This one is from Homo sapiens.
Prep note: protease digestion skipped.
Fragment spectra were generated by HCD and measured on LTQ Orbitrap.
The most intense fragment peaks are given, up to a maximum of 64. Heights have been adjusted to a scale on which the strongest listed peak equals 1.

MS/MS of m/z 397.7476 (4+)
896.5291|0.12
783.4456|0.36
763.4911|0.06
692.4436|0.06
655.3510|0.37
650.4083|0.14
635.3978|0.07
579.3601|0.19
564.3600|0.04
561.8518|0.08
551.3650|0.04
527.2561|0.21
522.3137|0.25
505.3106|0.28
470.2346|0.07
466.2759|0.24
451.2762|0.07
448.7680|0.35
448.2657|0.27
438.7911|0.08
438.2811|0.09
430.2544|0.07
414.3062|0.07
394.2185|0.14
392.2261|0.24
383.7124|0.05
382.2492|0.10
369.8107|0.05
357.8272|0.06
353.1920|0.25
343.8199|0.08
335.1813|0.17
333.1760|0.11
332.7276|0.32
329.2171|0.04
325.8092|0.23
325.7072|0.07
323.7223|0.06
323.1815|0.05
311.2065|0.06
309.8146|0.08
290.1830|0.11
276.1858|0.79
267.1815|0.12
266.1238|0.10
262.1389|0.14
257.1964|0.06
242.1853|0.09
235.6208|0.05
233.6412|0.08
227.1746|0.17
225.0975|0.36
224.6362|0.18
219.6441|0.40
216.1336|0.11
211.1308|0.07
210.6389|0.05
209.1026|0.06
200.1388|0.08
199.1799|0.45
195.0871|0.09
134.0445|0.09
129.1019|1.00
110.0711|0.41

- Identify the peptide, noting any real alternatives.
  1) HSKIIIIKKGHAKD: very strong

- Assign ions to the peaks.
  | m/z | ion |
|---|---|
| 134.04 | y(1) |
| 262.14 | y(2) |
| 333.18 | y(3) |
| 470.23 | y(4) |
| 235.62 | y(4)^2 |
| 527.26 | y(5) |
| 655.35 | y(6) |
| 783.45 | y(7) |
| 392.23 | y(7)^2 |
| 896.53 | y(8) |
| 448.77 | y(8)^2 |
| 505.31 | y(9)^2 |
| 561.85 | y(10)^2 |
| 225.10 | b(2) |
| 353.19 | b(3) |
| 466.28 | b(4) |
| 233.64 | b(4)^2 |
| 579.36 | b(5) |
| 290.18 | b(5)^2 |
| 692.44 | b(6) |
| 383.71 | y(7)-17^2 |
| 335.18 | b(3)-18 |
| 448.27 | b(4)-18 |
| 224.64 | b(4)-18^2 |
| 551.37 | b(10)-17^2 |
| 438.28 | a(4) |
| 195.09 | int(GH) |
| 199.18 | int(II-28) |
| 200.14 | int(AK) |
| 209.10 | int(HA) |
| 216.13 | int(SK) |
| 227.17 | int(II) |
| 242.19 | int(KI) |
| 257.20 | int(KK) |
| 266.12 | int(GHA) |
| 311.21 | int(SKI-18) |
| 323.18 | int(KGH) |
| 329.22 | int(SKI) |
| 394.22 | int(KGHA) |
| 451.28 | int(KKGH) |
| 110.07 | Imm-H |

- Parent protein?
  Insulin-like growth factor-binding protein 3 (IGFBP3, P17936), residues 169 to 182.

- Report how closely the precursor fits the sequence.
  Using the theoretical m/z of 397.7478, one obtains an error of -0.5 ppm.